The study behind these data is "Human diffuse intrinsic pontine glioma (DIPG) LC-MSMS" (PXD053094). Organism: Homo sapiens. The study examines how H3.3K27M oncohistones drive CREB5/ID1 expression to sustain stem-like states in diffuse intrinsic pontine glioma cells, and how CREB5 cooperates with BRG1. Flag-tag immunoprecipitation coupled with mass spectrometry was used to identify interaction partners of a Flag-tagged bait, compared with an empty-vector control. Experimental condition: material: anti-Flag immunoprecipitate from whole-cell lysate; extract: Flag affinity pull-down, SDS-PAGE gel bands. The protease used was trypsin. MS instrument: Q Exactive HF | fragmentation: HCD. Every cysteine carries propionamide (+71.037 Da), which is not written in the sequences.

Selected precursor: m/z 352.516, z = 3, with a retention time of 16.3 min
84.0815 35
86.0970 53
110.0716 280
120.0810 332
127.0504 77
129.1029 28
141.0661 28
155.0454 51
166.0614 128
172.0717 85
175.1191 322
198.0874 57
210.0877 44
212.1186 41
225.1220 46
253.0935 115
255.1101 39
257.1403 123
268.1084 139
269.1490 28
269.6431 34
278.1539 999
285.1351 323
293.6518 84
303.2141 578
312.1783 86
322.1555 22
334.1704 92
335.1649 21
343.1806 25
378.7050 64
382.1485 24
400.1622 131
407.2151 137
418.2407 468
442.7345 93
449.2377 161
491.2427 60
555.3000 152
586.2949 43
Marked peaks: y1 = 175.1191, y2 = 312.1783, y3 = 449.2377, y3²⁺ = 225.1220, y4 = 586.2949, y4²⁺ = 293.6518, y6²⁺ = 378.7050, y7²⁺ = 407.2151, y8²⁺ = 442.7345, b2 = 172.0717, y4-NH3²⁺ = 285.1351, y9-NH3²⁺ = 491.2427, b2-NH3 = 155.0454, immonium L/I = 86.0970, immonium H = 110.0716
Proposed peptide: GNAGGLHHHR [0.99]
Modifications: none; Backbone bonds with an ion: 7 of 9; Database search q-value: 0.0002; Protein match: Large ribosomal subunit protein uL15 (RPL27A, P46776); Position in protein: 33-42; Taxon: Homo sapiens; Order not fixed by the main ion series: G1-N2, G5-L6